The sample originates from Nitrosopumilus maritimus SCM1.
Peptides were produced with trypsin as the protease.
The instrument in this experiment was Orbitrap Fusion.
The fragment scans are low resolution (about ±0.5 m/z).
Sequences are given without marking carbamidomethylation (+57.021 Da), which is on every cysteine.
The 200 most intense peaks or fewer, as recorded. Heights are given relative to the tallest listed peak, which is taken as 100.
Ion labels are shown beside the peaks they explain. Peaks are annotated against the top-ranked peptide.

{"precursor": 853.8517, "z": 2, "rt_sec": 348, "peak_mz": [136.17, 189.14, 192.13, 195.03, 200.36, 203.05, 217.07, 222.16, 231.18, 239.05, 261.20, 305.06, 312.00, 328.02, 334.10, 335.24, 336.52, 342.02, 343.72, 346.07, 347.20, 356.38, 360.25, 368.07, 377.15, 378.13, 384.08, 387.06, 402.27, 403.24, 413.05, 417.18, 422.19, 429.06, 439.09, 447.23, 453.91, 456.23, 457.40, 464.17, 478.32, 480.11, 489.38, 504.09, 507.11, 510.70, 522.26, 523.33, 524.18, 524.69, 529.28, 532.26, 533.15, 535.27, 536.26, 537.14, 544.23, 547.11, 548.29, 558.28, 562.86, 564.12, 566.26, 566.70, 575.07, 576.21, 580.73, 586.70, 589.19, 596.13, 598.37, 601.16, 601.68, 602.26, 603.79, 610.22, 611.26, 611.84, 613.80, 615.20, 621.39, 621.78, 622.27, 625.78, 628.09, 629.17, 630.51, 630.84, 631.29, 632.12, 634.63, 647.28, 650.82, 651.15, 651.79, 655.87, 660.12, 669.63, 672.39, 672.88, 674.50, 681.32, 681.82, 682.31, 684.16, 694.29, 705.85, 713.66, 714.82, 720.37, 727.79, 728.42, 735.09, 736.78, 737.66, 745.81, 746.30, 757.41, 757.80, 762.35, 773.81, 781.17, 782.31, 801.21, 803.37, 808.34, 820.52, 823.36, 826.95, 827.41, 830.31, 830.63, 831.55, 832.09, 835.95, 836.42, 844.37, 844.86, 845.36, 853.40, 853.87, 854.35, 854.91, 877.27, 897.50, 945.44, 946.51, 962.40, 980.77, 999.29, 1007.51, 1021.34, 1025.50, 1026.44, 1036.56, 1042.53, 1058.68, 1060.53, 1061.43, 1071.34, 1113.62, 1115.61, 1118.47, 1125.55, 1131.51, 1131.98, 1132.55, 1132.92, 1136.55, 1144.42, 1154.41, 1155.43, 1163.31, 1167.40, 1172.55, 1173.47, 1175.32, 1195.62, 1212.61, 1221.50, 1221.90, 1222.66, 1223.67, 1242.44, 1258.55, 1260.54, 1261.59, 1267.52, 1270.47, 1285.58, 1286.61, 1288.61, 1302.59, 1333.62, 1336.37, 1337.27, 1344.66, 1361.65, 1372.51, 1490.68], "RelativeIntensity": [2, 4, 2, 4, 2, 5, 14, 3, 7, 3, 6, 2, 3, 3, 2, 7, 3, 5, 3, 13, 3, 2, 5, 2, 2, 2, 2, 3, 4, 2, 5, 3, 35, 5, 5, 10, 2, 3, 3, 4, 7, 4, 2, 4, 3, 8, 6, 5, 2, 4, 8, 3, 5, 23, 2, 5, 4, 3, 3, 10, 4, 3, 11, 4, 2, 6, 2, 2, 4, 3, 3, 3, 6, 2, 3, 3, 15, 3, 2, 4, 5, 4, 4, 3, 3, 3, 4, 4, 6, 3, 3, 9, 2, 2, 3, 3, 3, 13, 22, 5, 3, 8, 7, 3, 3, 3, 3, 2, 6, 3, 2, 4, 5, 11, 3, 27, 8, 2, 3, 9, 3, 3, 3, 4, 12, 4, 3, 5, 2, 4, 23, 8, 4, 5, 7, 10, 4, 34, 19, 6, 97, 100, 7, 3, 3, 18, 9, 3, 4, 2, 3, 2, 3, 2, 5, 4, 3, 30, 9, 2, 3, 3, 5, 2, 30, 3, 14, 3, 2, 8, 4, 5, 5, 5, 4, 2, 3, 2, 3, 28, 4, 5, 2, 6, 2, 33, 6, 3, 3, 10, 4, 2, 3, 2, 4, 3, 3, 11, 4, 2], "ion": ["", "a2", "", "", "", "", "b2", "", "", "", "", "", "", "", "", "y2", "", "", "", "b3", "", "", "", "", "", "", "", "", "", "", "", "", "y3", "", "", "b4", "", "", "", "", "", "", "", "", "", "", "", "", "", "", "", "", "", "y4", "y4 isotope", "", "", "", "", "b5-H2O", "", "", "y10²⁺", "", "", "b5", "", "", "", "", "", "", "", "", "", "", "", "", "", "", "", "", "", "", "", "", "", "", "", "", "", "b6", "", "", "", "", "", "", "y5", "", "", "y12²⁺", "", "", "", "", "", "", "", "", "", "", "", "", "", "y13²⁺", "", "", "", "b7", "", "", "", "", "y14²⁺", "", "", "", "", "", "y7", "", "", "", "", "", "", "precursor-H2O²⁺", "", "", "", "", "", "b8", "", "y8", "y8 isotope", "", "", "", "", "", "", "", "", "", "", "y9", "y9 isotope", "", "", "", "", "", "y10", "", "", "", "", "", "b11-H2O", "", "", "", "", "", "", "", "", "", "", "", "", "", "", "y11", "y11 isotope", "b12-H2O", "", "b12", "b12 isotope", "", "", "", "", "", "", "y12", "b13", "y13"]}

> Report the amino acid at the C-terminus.
Residue: arginine (R).

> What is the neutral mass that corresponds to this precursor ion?
It is 1705.689 Da, since (m/z − 1.00728) × 2 gives that value.

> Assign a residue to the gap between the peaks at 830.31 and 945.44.
They sit 115.13 apart, and that matches aspartate (D) (residue mass 115.03).

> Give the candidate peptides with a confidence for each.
{"TDETEADDGTHISCR": 0.99}

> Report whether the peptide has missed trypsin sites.
None were missed.

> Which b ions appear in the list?
b2, b3, b4, b5, b6, b7, b8, b12 and b13.

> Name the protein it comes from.
Zinc/iron-chelating domain-containing protein (Nmar_0357, A9A469), residues 130 to 144.

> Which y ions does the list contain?
y2, y3, y4, y5, y7, y8, y9, y10, y11, y12, y13 and y14.